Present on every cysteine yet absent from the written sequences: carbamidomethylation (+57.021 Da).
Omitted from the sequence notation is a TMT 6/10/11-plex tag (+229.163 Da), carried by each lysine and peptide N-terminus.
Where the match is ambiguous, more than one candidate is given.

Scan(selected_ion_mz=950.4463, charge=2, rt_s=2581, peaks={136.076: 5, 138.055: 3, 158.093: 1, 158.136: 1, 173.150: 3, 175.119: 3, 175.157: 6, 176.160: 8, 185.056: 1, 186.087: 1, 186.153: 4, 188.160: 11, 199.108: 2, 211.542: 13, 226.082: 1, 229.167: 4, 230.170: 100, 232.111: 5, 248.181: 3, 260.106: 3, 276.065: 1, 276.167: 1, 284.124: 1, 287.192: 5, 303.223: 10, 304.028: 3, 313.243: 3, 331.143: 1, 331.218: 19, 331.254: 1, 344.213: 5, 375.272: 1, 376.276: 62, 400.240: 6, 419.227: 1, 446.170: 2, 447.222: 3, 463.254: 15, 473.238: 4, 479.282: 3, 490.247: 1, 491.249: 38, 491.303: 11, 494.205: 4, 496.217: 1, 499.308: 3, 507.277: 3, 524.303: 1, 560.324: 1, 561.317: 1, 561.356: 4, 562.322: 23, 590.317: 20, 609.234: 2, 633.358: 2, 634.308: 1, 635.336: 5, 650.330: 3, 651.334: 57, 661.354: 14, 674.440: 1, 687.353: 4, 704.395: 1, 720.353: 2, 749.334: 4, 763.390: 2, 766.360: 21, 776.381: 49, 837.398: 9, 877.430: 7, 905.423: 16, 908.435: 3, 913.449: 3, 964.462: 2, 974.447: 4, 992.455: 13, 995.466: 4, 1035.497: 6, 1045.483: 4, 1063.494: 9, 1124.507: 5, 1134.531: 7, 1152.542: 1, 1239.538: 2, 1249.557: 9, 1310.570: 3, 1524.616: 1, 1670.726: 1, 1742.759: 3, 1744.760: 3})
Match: TCVADESAAN(+0.98)CDK
Confidence: 99%
PTMs: deamidation on N10
Chemical formula: C70[13C]8H128N18[15N]2O30S2
Explained intensity: 78%
Bonds covered: 12 of 12
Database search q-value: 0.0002
Species: Mus musculus
Precursor neutral mass: 1898.878 Da
Residues whose order the peaks leave open: none
Peak identities: 376.28 [y1] | 491.30 [y2] | 651.33 [y3] | 766.36 [y4] | 837.40 [y5] | 908.44 [y6] | 995.47 [y7] | 1124.51 [y8] | 1239.54 [y9] | 1310.57 [y10] | 331.22 [b1] | 491.25 [b2] | 590.32 [b3] | 661.35 [b4] | 776.38 [b5] | 905.42 [b6] | 992.46 [b7] | 1063.49 [b8] | 1134.53 [b9] | 1249.56 [b10] | 1524.62 [b12] | 634.31 [y3-NH3] | 749.33 [y4-NH3] | 473.24 [b2-H2O] | 974.45 [b7-H2O] | 1045.48 [b8-H2O] | 303.22 [a1] | 463.25 [a2] | 562.32 [a3] | 633.36 [a4] | 877.43 [a6] | 964.46 [a7] | 1035.50 [a8] | 232.11 [int CV-CO] | 260.11 [int CV] | 276.07 [int N(+0.98)C] | 331.14 [int CVA] | 446.17 [int CVAD] | 230.17 [whole tag]

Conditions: Sample species: Mus musculus. Sample details: material: liver. The protease used was trypsin. Instrument = Q Exactive HF.